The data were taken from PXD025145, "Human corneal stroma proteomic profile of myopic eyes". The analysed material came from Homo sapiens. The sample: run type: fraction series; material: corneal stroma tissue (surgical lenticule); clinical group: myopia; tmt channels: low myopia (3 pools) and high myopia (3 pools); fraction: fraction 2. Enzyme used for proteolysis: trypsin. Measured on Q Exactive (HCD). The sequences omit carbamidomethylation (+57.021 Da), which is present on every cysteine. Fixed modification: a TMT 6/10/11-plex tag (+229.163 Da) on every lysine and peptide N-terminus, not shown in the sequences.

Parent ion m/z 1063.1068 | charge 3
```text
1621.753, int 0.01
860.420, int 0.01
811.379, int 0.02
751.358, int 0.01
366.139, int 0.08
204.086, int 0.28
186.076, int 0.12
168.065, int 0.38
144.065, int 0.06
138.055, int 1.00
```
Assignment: none found